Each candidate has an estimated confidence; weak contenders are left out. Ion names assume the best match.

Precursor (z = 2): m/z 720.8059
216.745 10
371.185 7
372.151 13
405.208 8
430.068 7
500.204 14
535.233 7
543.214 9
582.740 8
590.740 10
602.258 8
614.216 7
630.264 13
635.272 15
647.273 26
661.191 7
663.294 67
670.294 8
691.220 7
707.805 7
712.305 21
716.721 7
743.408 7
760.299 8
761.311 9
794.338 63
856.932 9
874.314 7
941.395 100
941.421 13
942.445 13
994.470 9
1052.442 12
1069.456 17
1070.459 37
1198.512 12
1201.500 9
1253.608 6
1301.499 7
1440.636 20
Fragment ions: 405.208 [y3 +TER], 663.294 [y5 +EE], 794.338 [y6 +M], 941.395 [y7 +F], 1069.456 [y8 +Q], 535.233 [y8++], 1198.512 [y9 +E], 635.272 [y10++ +A], 372.151 [b4], 500.204 [b5 +Q], 647.273 [b6 +F], 1052.442 [y8-NH3], 590.740 [y9-H2O++], 760.299 [b7-H2O], 712.305 [parent-NH3++]
Peptide: [Carbamidomethyl]-GGAEQFMEETER, 70%
Measured neutral mass: 1439.597 Da

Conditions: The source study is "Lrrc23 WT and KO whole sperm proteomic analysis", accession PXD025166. The sample was obtained from Mus musculus. The digest was prepared with trypsin. Instrument of acquisition: timsTOF Pro.